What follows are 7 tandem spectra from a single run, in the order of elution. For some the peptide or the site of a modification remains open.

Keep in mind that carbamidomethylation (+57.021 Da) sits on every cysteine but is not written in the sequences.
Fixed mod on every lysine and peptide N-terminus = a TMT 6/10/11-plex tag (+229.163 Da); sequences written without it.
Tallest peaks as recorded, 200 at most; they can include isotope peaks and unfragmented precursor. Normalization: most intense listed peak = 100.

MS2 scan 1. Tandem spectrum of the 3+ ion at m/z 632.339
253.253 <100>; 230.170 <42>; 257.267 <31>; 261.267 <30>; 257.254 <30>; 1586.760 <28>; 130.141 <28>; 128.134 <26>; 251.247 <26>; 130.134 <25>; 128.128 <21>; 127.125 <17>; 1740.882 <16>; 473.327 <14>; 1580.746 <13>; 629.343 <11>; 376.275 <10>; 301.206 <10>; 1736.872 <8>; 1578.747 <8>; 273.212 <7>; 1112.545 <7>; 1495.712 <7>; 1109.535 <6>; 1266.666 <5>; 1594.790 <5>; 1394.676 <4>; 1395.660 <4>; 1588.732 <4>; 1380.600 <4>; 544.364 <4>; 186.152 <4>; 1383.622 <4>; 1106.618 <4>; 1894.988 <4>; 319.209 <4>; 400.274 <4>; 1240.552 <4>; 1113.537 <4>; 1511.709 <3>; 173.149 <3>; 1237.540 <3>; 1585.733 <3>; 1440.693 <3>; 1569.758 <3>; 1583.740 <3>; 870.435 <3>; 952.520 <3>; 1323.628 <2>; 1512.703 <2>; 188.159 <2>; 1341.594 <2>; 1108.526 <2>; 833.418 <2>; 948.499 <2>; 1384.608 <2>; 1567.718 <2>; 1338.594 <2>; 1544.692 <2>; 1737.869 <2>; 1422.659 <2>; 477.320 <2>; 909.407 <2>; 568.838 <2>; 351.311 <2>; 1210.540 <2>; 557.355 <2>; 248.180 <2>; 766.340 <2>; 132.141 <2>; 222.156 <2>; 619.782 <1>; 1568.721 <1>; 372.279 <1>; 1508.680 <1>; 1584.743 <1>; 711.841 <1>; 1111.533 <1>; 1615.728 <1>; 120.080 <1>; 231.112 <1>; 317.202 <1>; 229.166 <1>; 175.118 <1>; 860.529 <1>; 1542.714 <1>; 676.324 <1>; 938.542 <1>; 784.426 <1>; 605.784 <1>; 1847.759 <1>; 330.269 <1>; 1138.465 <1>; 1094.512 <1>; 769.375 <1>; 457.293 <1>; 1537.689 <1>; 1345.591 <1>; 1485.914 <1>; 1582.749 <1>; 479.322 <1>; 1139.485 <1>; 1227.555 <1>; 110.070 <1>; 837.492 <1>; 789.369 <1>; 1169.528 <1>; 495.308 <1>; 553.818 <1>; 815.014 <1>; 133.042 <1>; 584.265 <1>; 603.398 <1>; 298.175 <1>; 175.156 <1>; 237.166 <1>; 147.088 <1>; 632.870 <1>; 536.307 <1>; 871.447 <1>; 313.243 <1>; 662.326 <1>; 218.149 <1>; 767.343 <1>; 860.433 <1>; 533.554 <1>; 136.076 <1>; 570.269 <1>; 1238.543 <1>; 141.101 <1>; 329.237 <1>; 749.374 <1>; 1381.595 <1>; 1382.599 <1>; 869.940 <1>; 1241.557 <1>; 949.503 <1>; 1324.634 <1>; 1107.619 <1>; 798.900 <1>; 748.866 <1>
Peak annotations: none
Sequences that fit: no confident match

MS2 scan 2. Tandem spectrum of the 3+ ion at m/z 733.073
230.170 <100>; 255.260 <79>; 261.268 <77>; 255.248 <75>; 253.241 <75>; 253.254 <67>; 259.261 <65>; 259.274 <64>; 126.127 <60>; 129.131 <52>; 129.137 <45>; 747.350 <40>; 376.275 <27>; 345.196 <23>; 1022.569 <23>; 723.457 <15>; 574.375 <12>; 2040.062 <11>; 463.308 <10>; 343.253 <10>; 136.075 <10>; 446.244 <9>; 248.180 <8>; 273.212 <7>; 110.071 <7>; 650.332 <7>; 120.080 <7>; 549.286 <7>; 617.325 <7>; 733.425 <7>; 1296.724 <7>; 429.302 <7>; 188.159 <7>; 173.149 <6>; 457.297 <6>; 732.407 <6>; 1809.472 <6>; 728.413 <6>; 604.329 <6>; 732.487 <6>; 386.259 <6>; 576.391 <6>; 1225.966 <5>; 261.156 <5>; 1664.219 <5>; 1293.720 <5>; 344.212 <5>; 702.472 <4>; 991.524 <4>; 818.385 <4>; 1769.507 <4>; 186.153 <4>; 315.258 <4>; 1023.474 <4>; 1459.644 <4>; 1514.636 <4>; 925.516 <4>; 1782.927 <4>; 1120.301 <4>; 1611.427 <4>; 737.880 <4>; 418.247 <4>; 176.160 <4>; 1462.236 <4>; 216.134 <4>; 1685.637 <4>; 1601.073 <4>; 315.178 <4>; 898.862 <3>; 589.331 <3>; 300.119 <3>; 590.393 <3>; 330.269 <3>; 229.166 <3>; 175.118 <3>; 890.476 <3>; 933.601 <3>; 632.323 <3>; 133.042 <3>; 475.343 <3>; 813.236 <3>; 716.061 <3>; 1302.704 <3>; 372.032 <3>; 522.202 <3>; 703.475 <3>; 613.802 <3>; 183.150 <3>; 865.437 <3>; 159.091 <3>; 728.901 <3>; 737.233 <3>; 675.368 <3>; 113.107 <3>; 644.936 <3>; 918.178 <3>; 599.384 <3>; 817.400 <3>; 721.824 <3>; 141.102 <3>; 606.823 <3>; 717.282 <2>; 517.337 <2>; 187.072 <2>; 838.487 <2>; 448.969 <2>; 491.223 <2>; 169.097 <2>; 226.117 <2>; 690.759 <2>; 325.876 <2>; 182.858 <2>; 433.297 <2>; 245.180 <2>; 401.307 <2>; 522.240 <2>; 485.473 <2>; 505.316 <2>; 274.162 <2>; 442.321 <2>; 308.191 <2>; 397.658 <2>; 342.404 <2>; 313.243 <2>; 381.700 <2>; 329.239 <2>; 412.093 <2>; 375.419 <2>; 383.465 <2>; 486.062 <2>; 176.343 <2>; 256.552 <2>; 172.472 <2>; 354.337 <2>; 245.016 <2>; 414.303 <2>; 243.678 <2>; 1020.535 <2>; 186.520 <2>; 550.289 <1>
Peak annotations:
m/z 376.275: y1 +K
m/z 463.308: y2 +S
m/z 576.391: y3 +L
m/z 723.457: y4 +F
m/z 838.487: y5 +D
m/z 925.516: y6 +S
m/z 1022.569: y7 +P
m/z 345.196: b1 +D
m/z 446.244: b2 +T
m/z 632.323: b3 +W
m/z 747.350: b4 +N[Deamidated]
m/z 818.385: b5 +A
m/z 737.880: b9++
m/z 418.247: a2
m/z 604.329: a3
m/z 120.080: imm(F)
m/z 159.091: imm(W)
m/z 230.170: cleaved tag
m/z 126.127: tag reporter
m/z 129.131: tag reporter
m/z 129.137: tag reporter
Sequences that fit:
1. DTWN[Deamidated]AKPSDFLSK | 99%

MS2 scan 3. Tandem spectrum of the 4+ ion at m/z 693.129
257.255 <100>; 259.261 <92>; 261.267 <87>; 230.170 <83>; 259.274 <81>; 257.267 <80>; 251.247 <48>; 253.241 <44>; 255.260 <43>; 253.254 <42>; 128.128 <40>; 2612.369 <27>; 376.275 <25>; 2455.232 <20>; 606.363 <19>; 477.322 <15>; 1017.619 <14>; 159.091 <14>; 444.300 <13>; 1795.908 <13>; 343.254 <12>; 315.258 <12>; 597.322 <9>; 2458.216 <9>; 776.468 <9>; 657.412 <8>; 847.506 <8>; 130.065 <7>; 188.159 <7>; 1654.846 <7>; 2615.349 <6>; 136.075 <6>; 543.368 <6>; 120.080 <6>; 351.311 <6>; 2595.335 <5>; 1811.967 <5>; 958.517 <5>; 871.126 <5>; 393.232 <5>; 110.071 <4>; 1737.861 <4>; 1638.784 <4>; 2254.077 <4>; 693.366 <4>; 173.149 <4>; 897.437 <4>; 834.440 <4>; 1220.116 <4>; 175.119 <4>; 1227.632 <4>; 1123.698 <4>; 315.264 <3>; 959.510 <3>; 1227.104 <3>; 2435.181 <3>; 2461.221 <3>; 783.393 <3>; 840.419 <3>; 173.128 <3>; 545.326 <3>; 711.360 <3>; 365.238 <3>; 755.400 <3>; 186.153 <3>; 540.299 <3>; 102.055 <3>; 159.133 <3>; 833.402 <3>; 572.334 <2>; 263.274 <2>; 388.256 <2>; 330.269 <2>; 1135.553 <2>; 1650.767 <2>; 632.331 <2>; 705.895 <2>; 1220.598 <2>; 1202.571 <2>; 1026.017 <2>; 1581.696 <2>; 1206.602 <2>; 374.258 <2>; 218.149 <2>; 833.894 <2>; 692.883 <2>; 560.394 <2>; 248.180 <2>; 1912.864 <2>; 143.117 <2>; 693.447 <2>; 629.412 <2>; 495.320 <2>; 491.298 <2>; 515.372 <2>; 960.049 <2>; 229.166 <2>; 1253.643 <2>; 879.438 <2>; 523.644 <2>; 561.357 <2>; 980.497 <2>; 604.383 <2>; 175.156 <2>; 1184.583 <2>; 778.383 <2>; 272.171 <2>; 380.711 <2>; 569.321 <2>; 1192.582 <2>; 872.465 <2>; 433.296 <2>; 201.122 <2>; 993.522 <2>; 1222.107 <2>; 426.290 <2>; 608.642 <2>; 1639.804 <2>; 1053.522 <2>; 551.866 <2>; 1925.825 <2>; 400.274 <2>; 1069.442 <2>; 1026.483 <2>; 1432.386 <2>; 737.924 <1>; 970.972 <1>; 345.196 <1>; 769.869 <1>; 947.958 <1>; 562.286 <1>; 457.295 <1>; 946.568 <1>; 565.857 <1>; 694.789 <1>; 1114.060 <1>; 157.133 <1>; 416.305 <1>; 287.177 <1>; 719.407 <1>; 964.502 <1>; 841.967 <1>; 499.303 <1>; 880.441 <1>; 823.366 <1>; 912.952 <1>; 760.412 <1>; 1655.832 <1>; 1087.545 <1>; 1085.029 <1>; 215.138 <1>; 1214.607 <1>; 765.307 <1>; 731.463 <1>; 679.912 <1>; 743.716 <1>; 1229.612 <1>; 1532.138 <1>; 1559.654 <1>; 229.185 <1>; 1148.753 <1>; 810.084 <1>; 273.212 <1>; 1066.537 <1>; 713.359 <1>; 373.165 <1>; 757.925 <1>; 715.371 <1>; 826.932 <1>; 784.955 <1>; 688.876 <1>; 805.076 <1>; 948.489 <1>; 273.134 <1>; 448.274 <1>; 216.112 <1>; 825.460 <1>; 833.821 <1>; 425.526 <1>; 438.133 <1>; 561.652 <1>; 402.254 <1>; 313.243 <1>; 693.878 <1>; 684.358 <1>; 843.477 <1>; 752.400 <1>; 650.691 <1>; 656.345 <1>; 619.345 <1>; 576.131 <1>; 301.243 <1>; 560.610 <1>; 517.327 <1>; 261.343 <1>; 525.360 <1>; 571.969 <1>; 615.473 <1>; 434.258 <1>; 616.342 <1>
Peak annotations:
m/z 376.275: y1 +K
m/z 477.322: y2 +T
m/z 606.363: y3 +E
m/z 776.468: y5 +GI
m/z 847.506: y6 +A
m/z 946.568: y7 +V
m/z 841.967: y11++
m/z 561.652: y11+++
m/z 1811.967: y12 +E
m/z 1114.060: y15++ +NWD
m/z 343.254: b1 +L
m/z 444.300: b2 +T
m/z 543.368: b3 +V
m/z 657.412: b4 +N
m/z 958.517: b6 +WD
m/z 426.290: b2-H2O
m/z 525.360: b3-H2O
m/z 315.258: a1
m/z 416.305: a2
m/z 515.372: a3
m/z 629.412: a4
m/z 688.876: p-NH3++++
m/z 102.055: imm(E)
m/z 159.091: imm(W)
m/z 230.170: cleaved tag
m/z 128.128: tag reporter
Sequences that fit:
1. LTVNWDEDKNQVAGIETK, carrying a sodium ion in place of a proton (+21.982 Da) at an undetermined site | 40%
2. something unlisted | 60%

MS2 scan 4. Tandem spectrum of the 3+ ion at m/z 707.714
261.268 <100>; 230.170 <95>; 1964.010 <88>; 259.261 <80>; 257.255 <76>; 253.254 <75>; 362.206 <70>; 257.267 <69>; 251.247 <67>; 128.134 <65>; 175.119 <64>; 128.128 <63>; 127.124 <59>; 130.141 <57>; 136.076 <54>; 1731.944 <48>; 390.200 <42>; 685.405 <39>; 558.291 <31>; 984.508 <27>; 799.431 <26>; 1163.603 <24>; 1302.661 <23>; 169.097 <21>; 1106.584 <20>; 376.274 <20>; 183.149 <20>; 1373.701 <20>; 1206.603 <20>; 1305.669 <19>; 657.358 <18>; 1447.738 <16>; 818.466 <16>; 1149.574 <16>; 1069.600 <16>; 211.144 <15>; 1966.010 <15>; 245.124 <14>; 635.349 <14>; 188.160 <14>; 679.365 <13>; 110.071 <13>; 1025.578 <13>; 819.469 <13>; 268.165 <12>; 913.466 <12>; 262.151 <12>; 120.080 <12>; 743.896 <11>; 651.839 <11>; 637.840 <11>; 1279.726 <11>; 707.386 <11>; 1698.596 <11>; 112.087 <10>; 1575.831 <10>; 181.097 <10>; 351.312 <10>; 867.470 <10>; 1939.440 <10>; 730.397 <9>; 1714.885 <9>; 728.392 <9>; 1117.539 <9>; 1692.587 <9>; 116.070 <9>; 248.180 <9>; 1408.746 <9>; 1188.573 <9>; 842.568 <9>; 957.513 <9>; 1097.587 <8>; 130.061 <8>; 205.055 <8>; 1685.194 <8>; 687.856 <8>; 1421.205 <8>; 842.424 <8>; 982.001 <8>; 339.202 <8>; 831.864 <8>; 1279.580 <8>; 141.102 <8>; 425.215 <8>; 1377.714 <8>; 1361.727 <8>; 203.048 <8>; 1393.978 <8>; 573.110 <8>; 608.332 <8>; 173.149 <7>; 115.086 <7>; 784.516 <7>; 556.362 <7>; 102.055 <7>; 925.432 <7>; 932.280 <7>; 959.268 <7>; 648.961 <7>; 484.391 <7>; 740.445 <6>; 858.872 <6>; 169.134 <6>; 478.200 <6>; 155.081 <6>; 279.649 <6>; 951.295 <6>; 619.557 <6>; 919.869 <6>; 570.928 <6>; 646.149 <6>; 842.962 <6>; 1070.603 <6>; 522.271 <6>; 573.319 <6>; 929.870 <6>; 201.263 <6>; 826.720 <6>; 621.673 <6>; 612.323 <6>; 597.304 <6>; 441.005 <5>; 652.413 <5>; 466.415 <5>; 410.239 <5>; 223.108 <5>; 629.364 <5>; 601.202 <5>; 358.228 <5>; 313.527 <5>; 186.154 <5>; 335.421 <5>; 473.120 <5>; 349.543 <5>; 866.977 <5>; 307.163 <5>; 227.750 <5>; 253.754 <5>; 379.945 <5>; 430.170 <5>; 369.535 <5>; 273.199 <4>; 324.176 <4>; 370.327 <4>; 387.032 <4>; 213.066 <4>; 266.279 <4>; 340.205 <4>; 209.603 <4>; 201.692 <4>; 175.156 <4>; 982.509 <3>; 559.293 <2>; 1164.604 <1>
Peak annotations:
m/z 175.119: y1 +R
m/z 262.151: y2 +S
m/z 425.215: y3 +Y
m/z 635.349: y5 +PI
m/z 410.239: y7++ +AL
m/z 612.323: y11++
m/z 1731.944: y17
m/z 390.200: b1 +C
m/z 558.291: b3 +PA
m/z 657.358: b4 +V
m/z 728.392: b5 +A
m/z 799.431: b6 +A
m/z 1302.661: b11
m/z 1373.701: b12 +A
m/z 245.124: y2-NH3
m/z 1206.603: y11-NH3
m/z 1305.669: y12-NH3
m/z 1447.738: y14-NH3
m/z 362.206: a1
m/z 629.364: a4
m/z 268.165: int. PAV
m/z 339.202: int. PAVA
m/z 112.087: imm(R-NH3)
m/z 136.076: imm(Y)
m/z 230.170: cleaved tag
m/z 127.124: tag reporter
m/z 128.128: tag reporter
m/z 128.134: tag reporter
m/z 130.141: tag reporter
m/z 559.293: b3 M+1
Sequences that fit:
1. CPAVAAVGPVEALPIYSR with a sodium ion in place of a proton (+21.982 Da); the site is not settled | 90%

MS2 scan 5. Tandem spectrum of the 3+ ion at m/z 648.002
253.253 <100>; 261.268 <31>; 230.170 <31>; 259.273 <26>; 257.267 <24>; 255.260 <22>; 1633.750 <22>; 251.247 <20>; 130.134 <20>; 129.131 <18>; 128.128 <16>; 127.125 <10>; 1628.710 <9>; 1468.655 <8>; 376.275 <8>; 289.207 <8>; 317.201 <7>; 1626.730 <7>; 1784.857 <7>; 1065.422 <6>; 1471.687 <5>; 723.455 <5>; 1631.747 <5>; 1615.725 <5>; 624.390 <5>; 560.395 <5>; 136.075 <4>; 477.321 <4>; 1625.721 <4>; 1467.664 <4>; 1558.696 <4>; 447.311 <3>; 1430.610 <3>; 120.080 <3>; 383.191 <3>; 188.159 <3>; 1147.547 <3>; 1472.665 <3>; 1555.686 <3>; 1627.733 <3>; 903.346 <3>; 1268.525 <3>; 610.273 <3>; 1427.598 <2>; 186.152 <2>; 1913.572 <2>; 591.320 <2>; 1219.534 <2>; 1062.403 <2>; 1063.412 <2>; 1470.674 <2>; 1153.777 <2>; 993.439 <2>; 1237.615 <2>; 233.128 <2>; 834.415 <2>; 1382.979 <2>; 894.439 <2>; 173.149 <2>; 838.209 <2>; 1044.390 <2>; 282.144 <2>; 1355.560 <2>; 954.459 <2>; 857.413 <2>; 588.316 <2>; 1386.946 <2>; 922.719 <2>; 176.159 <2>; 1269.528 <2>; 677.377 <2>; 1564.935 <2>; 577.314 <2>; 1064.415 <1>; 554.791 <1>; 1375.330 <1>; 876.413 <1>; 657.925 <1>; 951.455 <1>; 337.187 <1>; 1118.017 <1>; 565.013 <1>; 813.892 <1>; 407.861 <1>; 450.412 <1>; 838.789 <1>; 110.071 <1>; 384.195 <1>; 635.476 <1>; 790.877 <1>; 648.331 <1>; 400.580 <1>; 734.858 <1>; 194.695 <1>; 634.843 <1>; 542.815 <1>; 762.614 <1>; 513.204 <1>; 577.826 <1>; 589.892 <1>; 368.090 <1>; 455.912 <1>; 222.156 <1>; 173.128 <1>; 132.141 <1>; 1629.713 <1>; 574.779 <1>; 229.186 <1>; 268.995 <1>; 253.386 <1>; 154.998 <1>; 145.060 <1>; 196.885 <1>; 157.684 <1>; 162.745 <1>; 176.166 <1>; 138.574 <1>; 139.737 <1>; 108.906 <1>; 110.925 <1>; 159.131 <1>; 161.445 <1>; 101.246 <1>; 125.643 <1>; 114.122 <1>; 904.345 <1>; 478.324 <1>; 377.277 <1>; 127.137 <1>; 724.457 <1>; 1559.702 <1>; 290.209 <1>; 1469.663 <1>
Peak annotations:
m/z 376.275: y1 +K
m/z 447.311: y2 +A
m/z 560.395: y3 +L
m/z 723.455: y4 +Y
m/z 554.791: y7++ +FTD[Cation:Na]
m/z 1237.615: y8 +E
m/z 317.201: b1 +S
m/z 577.314: b3 +PY
m/z 834.415: b5 +QE
m/z 1219.534: b8 +FTD[Cation:Na]
m/z 289.207: a1
m/z 120.080: imm(F)
m/z 136.075: imm(Y)
m/z 230.170: cleaved tag
m/z 127.125: tag reporter
m/z 127.137: tag reporter
m/z 128.128: tag reporter
m/z 129.131: tag reporter
m/z 130.134: tag reporter
m/z 290.209: a1 M+1
m/z 377.277: y1 M+1
m/z 724.457: y4 M+1
Sequences that fit:
1. SPYQEFTDYLAK with a sodium ion in place of a proton (+21.982 Da) (unlocalised) | 40%
2. something unlisted | 60%

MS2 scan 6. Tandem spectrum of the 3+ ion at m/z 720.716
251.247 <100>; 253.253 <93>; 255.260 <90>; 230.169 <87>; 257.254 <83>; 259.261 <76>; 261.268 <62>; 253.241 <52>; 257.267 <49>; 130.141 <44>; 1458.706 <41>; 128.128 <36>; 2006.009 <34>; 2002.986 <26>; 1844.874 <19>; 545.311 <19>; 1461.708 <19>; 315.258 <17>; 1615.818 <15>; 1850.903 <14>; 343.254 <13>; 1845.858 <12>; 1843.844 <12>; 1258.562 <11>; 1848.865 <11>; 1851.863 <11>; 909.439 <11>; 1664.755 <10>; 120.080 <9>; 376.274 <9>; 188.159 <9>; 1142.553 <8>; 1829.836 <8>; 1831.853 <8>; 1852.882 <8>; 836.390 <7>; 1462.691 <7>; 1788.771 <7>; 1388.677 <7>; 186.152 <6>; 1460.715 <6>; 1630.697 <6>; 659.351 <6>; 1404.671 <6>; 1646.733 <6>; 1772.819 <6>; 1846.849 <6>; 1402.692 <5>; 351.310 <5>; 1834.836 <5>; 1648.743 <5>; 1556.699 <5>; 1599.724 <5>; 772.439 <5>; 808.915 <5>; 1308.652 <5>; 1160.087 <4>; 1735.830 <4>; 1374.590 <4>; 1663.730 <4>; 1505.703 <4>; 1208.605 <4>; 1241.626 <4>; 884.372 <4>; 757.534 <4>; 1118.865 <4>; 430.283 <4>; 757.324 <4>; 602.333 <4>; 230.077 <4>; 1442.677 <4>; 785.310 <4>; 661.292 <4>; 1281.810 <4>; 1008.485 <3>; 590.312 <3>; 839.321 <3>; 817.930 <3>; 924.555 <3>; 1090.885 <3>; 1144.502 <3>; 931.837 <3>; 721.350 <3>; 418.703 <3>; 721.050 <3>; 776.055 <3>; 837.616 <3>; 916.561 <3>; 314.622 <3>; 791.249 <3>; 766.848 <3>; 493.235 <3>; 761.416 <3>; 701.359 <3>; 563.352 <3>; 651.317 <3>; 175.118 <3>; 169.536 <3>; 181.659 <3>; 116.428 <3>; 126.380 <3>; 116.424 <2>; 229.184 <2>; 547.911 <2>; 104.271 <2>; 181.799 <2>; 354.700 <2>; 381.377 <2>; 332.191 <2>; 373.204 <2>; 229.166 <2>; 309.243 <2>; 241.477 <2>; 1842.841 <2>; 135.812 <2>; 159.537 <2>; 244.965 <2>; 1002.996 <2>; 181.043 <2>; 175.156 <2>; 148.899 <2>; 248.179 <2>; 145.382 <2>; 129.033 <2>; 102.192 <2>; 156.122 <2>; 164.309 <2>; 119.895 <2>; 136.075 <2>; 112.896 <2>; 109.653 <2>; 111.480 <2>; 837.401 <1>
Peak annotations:
m/z 376.274: y1 +K
m/z 1142.553: y7
m/z 1241.626: y8 +V
m/z 1388.677: y9 +F
m/z 1615.818: y12 +GGI
m/z 909.439: y14++ +SD
m/z 343.254: b1 +L
m/z 430.283: b2 +S
m/z 545.311: b3 +D
m/z 602.333: b4 +G
m/z 659.351: b5 +G
m/z 772.439: b6 +I
m/z 315.258: a1
m/z 120.080: imm(F)
m/z 230.169: cleaved tag
m/z 128.128: tag reporter
m/z 130.141: tag reporter
Sequences that fit:
1. LSDGGIFVCEVINEK with a sodium ion in place of a proton (+21.982 Da); the site is not settled | 40%
2. something unlisted | 60%

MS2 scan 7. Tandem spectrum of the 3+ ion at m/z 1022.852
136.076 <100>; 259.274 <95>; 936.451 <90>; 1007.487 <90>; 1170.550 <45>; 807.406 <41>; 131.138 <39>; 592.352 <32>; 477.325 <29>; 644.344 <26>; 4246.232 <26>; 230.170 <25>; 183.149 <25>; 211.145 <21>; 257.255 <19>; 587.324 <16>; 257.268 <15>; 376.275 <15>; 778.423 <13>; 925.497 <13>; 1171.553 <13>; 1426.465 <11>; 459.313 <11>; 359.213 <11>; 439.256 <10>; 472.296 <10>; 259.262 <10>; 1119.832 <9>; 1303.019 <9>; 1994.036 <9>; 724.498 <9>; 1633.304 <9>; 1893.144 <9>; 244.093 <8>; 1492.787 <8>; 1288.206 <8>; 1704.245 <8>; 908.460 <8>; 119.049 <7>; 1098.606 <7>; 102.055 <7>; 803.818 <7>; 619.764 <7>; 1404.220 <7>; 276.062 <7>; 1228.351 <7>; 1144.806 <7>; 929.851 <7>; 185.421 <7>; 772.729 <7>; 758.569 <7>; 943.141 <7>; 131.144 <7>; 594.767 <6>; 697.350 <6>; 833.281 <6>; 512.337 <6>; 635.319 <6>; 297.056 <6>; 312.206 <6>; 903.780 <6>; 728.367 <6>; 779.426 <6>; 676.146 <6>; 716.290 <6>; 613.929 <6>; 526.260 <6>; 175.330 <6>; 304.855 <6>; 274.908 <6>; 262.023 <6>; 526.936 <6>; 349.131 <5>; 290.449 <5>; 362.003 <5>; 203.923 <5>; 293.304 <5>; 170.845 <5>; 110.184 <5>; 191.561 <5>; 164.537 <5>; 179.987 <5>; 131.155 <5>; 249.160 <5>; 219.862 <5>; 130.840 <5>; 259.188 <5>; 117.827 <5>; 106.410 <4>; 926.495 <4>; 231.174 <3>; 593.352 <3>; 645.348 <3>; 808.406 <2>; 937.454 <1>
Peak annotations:
m/z 376.275: y1 +K
m/z 477.325: y2 +T
m/z 592.352: y3 +D
m/z 778.423: y4 +W
m/z 925.497: y5 +F
m/z 359.213: b1 +E
m/z 472.296: b2 +I
m/z 587.324: b3 +N[Deamidated]
m/z 644.344: b4 +G
m/z 807.406: b5 +Y
m/z 936.451: b6 +E
m/z 1007.487: b7 +A
m/z 1170.550: b8 +Y
m/z 459.313: y2-H2O
m/z 908.460: a6
m/z 183.149: int. PL-CO
m/z 211.145: int. PL
m/z 244.093: int. DQ
m/z 439.256: int. PLLD
m/z 102.055: imm(E)
m/z 136.076: imm(Y)
m/z 230.170: cleaved tag
m/z 131.138: tag reporter
m/z 131.144: tag reporter
m/z 231.174: cleaved tag M+1
m/z 593.352: y3 M+1
m/z 645.348: b4 M+1
m/z 779.426: y4 M+1
m/z 808.406: b5 M+1
m/z 926.495: y5 M+1
m/z 937.454: b6 M+1
m/z 1171.553: b8 M+1
Sequences that fit:
1. EIN[Deamidated]GYEAYLYEPLLDQFWDTK | 99%

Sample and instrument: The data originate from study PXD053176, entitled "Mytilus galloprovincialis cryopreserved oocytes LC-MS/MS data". Source species: Mytilus galloprovincialis. Sample details: material: oocytes; multiplexed conditions: seawater control, DMSO 1.5 M, ethylene glycol 1.5 M, each cryoprotectant with flash freezing or monitored slow freezing; fraction: 5. Enzyme: trypsin. Mass spectrometer: LTQ Orbitrap Elite.